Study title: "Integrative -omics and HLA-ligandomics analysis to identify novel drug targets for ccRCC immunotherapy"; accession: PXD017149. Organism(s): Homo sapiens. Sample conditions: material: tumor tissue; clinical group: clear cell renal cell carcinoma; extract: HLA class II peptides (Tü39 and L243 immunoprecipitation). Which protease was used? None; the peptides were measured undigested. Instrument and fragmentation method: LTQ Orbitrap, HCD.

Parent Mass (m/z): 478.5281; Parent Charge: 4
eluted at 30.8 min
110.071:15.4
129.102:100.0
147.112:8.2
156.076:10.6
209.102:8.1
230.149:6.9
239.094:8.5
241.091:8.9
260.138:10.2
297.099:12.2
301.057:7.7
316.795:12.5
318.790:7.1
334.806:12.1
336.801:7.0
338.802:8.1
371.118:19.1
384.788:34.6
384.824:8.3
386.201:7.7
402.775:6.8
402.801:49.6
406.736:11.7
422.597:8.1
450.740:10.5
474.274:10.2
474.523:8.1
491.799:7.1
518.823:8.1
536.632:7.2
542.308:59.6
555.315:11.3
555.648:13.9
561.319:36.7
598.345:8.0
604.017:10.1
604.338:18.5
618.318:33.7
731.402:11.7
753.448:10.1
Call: TKAHIRFKPTLSQQQK, probability 90%
Elemental formula: C85H143N27O23
Calculated mass: 1910.0850 Da
Cleavages seen: 6 of 15
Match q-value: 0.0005
Observed mass: 1910.083 Da
Residues whose order the peaks leave open: A3-K8, P9-T10, S12-Q15
Fragment assignments:
110.071  imm H
129.102  y1-H2O
147.112  y1
230.149  b2
386.201  y3-NH3
474.274  precursor-NH3⁴⁺
474.523  precursor-NH3⁴⁺ 13C
491.799  b8²⁺
561.319  y14³⁺
604.017  y15³⁺
618.318  y5
731.402  y6